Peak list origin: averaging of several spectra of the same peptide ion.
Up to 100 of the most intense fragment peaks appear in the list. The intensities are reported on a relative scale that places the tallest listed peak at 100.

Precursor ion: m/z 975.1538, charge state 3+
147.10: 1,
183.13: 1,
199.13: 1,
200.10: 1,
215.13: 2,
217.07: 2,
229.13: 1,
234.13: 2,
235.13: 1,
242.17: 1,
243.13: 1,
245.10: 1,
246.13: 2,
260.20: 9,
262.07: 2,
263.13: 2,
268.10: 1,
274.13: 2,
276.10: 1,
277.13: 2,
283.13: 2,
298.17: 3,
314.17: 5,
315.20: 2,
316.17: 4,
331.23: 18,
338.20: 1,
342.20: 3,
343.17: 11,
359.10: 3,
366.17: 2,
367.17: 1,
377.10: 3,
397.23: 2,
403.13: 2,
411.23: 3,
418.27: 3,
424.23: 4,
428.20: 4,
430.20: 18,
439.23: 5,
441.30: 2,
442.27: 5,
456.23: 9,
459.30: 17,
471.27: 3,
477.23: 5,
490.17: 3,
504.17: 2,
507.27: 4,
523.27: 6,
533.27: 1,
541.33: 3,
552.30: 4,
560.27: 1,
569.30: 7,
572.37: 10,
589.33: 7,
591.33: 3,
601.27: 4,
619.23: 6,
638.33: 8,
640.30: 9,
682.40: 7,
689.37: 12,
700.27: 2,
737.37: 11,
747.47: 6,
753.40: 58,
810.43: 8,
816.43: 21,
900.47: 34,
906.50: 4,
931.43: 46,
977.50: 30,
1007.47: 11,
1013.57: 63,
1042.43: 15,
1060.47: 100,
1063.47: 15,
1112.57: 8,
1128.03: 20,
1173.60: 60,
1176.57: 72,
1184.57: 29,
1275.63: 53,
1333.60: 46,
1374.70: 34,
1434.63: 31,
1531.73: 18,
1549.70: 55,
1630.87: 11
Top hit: GPQM(ox)PLIFLYVVDTC(cam)IEDEDLQALK - confident
Formula: C131H207N29O42S2; Calculated mass: 2922.4395 Da; Explained intensity: 70%
Assigned peaks:
147.10,y1
260.20,y2
283.13,b3
314.17,y3-NH3
331.23,y3
430.20,b4
441.30,y4-H2O
442.27,y4-NH3
459.30,y4
572.37,y5
640.30,b6
753.40,b7
816.43,y7
900.47,b8
931.43,y8
1013.57,b9
1042.43,y9-H2O
1060.47,y9
1173.60,y10
1176.57,b10 or b20++
1275.63,b11
1333.60,y11
1374.70,b12
1434.63,y12
1531.73,y13-H2O
1549.70,y13

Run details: Sample from Rattus norvegicus. Peptides were fragmented with CID. Fragment m/z values are accurate only to about 0.5.